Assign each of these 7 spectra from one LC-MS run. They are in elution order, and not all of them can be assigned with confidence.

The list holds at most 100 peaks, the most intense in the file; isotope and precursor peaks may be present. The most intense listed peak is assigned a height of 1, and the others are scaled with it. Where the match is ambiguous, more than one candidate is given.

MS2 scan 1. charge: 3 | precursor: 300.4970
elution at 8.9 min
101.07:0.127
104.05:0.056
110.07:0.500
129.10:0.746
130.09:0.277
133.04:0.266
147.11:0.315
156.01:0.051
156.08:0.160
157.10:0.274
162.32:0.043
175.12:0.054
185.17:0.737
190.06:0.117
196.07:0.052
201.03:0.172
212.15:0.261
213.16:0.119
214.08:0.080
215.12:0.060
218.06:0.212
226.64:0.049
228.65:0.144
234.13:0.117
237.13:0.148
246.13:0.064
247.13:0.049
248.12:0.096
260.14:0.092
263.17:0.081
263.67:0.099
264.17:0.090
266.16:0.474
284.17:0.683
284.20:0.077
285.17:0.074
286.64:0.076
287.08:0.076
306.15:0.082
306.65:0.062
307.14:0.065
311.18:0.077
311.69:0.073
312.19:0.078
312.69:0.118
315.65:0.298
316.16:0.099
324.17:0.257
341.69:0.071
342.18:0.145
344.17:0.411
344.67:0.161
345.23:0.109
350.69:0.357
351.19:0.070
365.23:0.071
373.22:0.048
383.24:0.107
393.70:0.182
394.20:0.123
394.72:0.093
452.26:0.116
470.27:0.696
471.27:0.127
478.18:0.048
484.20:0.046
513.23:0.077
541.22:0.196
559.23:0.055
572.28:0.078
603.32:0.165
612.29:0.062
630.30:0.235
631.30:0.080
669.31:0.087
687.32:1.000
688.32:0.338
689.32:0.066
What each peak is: 147.11 -> y1 +K, 284.17 -> y2 +H, 383.24 -> y3 +V, 470.27 -> y4 +S, 630.30 -> y5 +C[Carbamidomethyl], 315.65 -> y5^2, 687.32 -> y6 +G, 344.17 -> y6^2, 393.70 -> y7^2 +V, 213.16 -> b2 +IV, 129.10 -> y1-H2O, 130.09 -> y1-NH3, 266.16 -> y2-H2O, 365.23 -> y3-H2O, 452.26 -> y4-H2O, 226.64 -> y4-H2O^2, 612.29 -> y5-H2O, 306.65 -> y5-H2O^2, 307.14 -> y5-NH3^2, 669.31 -> y6-H2O, 185.17 -> a2, 157.10 -> int. VG, 190.06 -> int. GC[Carbamidomethyl]-CO, 218.06 -> int. GC[Carbamidomethyl], 237.13 -> int. VH, 306.15 -> int. SVH-H2O, 324.17 -> int. SVH, 484.20 -> int. C[Carbamidomethyl]SVH, 110.07 -> H immonium, 133.04 -> C(cam) immonium, 285.17 -> y2+i, 316.16 -> y5^2+i, 344.67 -> y6^2+i, 394.20 -> y7^2+i, 471.27 -> y4+i, 631.30 -> y5+i, 688.32 -> y6+i
Interpretation: IVGC[Carbamidomethyl]SVHK, 0.99
Modified residues: carbamidomethylation on C4 | Precursor error: -0.3 ppm

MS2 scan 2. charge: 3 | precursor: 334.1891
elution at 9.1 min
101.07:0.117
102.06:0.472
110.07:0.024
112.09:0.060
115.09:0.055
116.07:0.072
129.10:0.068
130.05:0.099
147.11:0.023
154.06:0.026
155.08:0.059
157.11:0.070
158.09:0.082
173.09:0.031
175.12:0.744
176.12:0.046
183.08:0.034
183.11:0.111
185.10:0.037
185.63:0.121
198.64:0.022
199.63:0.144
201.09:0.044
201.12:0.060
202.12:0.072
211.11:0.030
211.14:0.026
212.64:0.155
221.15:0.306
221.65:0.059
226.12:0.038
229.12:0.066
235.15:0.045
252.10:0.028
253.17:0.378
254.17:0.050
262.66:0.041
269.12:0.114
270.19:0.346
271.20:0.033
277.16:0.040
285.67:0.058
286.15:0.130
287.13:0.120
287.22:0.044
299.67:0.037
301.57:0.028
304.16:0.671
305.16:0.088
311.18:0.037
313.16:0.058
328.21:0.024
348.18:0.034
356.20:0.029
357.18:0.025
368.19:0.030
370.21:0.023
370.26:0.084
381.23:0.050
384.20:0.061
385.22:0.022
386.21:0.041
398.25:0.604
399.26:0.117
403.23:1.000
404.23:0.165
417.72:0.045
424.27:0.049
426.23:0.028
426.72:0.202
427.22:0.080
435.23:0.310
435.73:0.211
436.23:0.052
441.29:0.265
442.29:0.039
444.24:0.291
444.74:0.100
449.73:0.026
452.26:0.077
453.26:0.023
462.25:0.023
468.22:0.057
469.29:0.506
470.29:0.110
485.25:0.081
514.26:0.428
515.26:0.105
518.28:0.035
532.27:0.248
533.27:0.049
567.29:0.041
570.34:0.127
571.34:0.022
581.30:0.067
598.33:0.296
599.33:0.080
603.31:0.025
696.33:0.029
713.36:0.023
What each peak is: 175.12 -> y1 +R, 304.16 -> y2 +E, 403.23 -> y3 +V, 202.12 -> y3^2, 532.27 -> y4 +E, 603.31 -> y5 +A, 444.24 -> y7^2 +RQ, 270.19 -> b2 +LR, 398.25 -> b3 +Q, 199.63 -> b3^2, 469.29 -> b4 +A, 235.15 -> b4^2, 598.33 -> b5 +E, 299.67 -> b5^2, 157.11 -> y1-H2O, 158.09 -> y1-NH3, 286.15 -> y2-H2O, 287.13 -> y2-NH3, 385.22 -> y3-H2O, 386.21 -> y3-NH3, 514.26 -> y4-H2O, 713.36 -> y6-H2O, 357.18 -> y6-H2O^2, 435.23 -> y7-H2O^2, 253.17 -> b2-NH3, 381.23 -> b3-NH3, 452.26 -> b4-NH3, 581.30 -> b5-NH3, 370.26 -> a3, 441.29 -> a4, 570.34 -> a5, 173.09 -> int. AE-CO, 183.08 -> int. AE-H2O, 201.09 -> int. AE, 201.12 -> int. EV-CO, 211.11 -> int. EV-H2O, 229.12 -> int. EV, 356.20 -> int. RQA, 485.25 -> int. RQAE, 101.07 -> Q immonium, 102.06 -> E immonium, 112.09 -> R-NH3 immonium, 176.12 -> y1+i, 254.17 -> b2-NH3+i, 271.20 -> b2+i, 305.16 -> y2+i, 399.26 -> b3+i, 404.23 -> y3+i, 435.73 -> y7-H2O^2+i, 436.23 -> y7-H2O^2+2i, 442.29 -> a4+i, 444.74 -> y7^2+i, 453.26 -> b4-NH3+i, 470.29 -> b4+i, 515.26 -> y4-H2O+i, 533.27 -> y4+i, 571.34 -> a5+i, 599.33 -> b5+i
Interpretation: LRQAEVER, 0.99
Modified residues: none | Precursor error: -0.7 ppm | Protein's organism: Homo sapiens

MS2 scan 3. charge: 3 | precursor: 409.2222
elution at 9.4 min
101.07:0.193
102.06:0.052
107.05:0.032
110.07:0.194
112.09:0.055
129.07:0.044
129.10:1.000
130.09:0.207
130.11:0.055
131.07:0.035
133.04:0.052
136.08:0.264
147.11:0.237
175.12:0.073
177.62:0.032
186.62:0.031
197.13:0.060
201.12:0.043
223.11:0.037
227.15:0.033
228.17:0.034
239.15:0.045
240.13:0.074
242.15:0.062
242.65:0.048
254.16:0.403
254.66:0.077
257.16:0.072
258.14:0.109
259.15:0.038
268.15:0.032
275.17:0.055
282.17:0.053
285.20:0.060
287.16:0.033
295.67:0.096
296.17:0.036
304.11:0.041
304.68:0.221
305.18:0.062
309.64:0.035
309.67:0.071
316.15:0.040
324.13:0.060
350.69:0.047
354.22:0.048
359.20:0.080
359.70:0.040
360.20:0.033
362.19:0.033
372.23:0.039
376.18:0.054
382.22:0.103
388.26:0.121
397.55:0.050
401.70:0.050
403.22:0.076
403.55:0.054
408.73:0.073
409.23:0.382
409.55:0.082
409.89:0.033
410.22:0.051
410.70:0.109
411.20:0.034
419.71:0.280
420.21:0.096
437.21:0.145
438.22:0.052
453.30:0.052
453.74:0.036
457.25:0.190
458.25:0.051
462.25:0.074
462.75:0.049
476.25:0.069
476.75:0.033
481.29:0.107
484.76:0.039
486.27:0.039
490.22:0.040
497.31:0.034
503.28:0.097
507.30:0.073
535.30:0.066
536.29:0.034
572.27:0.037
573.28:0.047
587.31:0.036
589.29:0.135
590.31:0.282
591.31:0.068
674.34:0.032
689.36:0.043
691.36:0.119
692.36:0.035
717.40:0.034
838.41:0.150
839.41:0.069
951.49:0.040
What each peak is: 147.11 -> y1 +K, 275.17 -> y2 +Q, 388.26 -> y3 +L, 503.28 -> y4 +D, 590.31 -> y5 +S, 691.36 -> y6 +T, 285.20 -> b2 +RK, 372.23 -> b3 +S, 186.62 -> b3^2, 535.30 -> b4 +Y, 268.15 -> b4^2, 362.19 -> b6^2 +TS, 838.41 -> b7 +D, 419.71 -> b7^2, 951.49 -> b8 +L, 476.25 -> b8^2, 129.10 -> y1-H2O, 130.09 -> y1-NH3, 257.16 -> y2-H2O, 258.14 -> y2-NH3, 573.28 -> y5-NH3, 674.34 -> y6-NH3, 354.22 -> b3-H2O, 177.62 -> b3-H2O^2, 309.67 -> b5-H2O^2, 507.30 -> a4, 403.22 -> prec-H2O^3, 304.11 -> int. TSD, 316.15 -> int. SDL, 101.07 -> Q immonium, 112.09 -> R-NH3 immonium, 136.08 -> Y immonium, 130.11 -> y1-H2O+i, 259.15 -> y2-NH3+i, 420.21 -> b7^2+i, 591.31 -> y5+i, 692.36 -> y6+i, 839.41 -> b7+i
Interpretation: RKSYTSDLQK, 0.99
Modified residues: none | Precursor error: -1.2 ppm | Protein's organism: Homo sapiens
Probable second peptide in the scan: GRPAVC[Carbamidomethyl]QPQGR, charge 3, m/z 409.21; its peaks: 175.12 -> y1, 360.20 -> y3, 382.22 -> b4, 457.25 -> y4, 481.29 -> b5

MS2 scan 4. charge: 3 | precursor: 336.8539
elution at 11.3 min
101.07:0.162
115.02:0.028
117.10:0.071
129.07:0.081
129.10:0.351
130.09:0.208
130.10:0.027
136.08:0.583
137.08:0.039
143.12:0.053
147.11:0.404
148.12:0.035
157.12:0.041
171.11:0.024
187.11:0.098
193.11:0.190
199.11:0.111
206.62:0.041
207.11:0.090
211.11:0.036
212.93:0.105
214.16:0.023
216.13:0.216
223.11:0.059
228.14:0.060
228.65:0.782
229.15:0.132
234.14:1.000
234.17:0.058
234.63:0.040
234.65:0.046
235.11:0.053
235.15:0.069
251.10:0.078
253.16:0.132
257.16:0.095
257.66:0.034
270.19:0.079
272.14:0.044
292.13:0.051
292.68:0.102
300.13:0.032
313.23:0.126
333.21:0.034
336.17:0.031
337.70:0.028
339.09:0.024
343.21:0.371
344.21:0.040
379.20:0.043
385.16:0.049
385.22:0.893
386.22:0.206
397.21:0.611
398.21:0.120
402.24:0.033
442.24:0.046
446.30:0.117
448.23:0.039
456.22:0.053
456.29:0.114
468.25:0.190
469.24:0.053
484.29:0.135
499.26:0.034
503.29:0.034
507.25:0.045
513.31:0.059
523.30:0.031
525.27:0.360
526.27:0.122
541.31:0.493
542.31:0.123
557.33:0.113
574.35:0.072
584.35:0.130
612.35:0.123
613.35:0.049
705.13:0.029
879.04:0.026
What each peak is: 147.11 -> y1 +K, 234.14 -> y2 +S, 397.21 -> y3 +Y, 199.11 -> y3^2, 468.25 -> y4 +A, 234.63 -> y4^2, 525.27 -> y5 +G, 448.23 -> y8^2 +RDV, 270.19 -> b2 +LR, 385.22 -> b3 +D, 193.11 -> b3^2, 484.29 -> b4 +V, 541.31 -> b5 +G, 612.35 -> b6 +A, 129.10 -> y1-H2O, 130.09 -> y1-NH3, 216.13 -> y2-H2O, 379.20 -> y3-H2O, 507.25 -> y5-H2O, 253.16 -> b2-NH3, 523.30 -> b5-H2O, 456.29 -> a4, 513.31 -> a5, 584.35 -> a6, 101.07 -> int. GA-CO, 129.07 -> int. GA, 207.11 -> int. AY-CO, 223.11 -> int. YS-CO, 228.14 -> int. VGA, 235.11 -> int. AY, 251.10 -> int. YS, 272.14 -> int. RD, 292.13 -> int. GAY, 136.08 -> Y immonium, 130.10 -> y1-H2O+i, 137.08 -> Y immonium+i, 148.12 -> y1+i, 386.22 -> b3+i, 398.21 -> y3+i, 526.27 -> y5+i, 613.35 -> b6+i
Interpretation: LRDVGAYSK, 0.99
Modified residues: none | Precursor error: -0.1 ppm | Protein's organism: Homo sapiens

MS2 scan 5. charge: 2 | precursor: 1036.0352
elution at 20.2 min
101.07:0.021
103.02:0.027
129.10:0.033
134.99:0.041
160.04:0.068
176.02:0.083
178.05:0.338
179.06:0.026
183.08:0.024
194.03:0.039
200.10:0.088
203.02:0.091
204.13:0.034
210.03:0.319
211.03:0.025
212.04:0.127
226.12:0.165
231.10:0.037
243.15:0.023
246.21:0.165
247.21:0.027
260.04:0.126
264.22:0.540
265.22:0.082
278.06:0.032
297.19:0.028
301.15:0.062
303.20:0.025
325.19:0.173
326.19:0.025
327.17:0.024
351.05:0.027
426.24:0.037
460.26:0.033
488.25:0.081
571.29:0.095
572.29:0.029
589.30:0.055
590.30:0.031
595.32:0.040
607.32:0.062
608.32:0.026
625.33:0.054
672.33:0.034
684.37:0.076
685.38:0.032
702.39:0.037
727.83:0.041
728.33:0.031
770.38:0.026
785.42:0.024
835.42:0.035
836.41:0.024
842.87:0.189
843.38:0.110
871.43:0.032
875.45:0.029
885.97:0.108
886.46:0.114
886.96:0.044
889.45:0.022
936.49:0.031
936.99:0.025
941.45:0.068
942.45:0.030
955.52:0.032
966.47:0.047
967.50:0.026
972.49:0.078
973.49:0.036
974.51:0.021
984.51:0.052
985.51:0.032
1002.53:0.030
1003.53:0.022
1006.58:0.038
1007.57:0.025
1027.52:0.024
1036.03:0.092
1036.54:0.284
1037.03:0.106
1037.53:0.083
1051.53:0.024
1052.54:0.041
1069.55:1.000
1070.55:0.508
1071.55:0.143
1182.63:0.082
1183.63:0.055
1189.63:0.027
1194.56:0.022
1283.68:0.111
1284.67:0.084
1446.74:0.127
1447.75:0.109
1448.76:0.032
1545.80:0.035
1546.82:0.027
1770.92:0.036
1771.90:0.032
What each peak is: 972.49 -> y8, 1069.55 -> y9 +P, 1182.63 -> y10 +I, 1283.68 -> y11 +T, 1446.74 -> y12 +Y, 1545.80 -> y13 +V, 1770.92 -> y15 +PQ, 885.97 -> y15^2, 936.49 -> y16^2 +T, 200.10 -> b2 +AQ, 301.15 -> b3 +T, 625.33 -> b6 +PQV, 889.45 -> b8 +YT, 1002.53 -> b9 +I, 129.10 -> y1-H2O, 1051.53 -> y9-H2O, 183.08 -> b2-NH3, 607.32 -> b6-H2O, 770.38 -> b7-H2O, 871.43 -> b8-H2O, 984.51 -> b9-H2O, 1027.52 -> prec-NH3^2, 1036.03 -> prec^2, 325.19 -> int. PQV, 327.17 -> int. QTP, 426.24 -> int. TPQV, 488.25 -> int. PQVY, 589.30 -> int. PQVYT, 608.32 -> int. PPREQ, 702.39 -> int. PQVYTI, 101.07 -> Q immonium, 326.19 -> int. PQV+i, 590.30 -> int. PQVYT+i, 886.46 -> y15^2+i, 886.96 -> y15^2+2i, 936.99 -> y16^2+i, 973.49 -> y8+i, 985.51 -> b9-H2O+i, 1003.53 -> b9+i, 1070.55 -> y9+i, 1071.55 -> y9+2i, 1183.63 -> y10+i, 1284.67 -> y11+i, 1447.75 -> y12+i, 1448.76 -> y12+2i
Interpretation: AQTPQVYTIPPPREQMSK, 0.99
Modified residues: none | Precursor error: -0.5 ppm

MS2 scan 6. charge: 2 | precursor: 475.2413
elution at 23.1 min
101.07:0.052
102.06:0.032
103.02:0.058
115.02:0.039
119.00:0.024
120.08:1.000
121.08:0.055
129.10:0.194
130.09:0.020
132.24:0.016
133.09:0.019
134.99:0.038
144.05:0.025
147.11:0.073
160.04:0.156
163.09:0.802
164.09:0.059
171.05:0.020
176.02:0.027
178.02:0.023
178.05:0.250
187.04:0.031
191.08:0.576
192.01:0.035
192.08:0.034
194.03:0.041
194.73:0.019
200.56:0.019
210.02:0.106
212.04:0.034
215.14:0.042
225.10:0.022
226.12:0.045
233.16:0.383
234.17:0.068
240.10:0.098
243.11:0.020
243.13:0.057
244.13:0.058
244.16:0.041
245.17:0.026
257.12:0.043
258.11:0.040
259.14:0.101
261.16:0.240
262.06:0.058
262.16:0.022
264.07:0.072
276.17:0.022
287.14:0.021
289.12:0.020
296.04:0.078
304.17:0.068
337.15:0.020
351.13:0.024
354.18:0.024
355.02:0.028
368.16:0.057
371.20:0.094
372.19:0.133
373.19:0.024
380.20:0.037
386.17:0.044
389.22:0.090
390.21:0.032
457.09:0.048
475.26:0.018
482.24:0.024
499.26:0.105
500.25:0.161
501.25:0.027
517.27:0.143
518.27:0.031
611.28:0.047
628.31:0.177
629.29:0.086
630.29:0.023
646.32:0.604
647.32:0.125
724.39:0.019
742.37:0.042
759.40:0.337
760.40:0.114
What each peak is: nothing assigned
Interpretation: no peptide assigned

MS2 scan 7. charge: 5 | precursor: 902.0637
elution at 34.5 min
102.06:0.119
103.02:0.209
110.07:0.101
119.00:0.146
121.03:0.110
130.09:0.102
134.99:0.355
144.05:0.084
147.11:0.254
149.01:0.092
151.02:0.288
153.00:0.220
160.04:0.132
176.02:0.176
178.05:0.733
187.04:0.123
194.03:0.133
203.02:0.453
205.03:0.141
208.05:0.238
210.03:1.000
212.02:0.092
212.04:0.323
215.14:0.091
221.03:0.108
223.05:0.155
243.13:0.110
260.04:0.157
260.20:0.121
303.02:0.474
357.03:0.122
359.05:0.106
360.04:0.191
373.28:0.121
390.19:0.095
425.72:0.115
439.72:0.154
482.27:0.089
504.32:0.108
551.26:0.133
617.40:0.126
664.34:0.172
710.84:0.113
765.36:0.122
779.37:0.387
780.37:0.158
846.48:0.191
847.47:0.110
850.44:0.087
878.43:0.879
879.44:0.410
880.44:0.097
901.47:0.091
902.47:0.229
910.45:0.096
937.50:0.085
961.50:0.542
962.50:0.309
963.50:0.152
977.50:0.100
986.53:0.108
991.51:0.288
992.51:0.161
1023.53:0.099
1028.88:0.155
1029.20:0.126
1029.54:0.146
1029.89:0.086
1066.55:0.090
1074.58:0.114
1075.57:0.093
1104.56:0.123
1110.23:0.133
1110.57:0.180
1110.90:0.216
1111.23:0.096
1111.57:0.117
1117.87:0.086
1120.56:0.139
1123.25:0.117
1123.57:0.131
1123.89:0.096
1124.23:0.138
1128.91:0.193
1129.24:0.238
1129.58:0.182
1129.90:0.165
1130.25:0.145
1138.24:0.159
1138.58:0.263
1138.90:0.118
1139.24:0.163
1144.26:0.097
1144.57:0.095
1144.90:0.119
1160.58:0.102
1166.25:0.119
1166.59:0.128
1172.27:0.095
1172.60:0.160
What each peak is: nothing assigned
Interpretation: no confident match

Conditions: Origin (species): Homo sapiens. Immunoprecipitation with anti-DDX4 or control IgG; peptides separated on a 15 cm C18 nano-column with a 40 min gradient on Easy-nLC1200 coupled to Q Exactive HF, data-dependent top-10 HCD. Recorded for this sample: treatment: control IgG immunoprecipitation; extract: immunoprecipitate. Proteins were cut into peptides with trypsin. Fragmentation mode: HCD.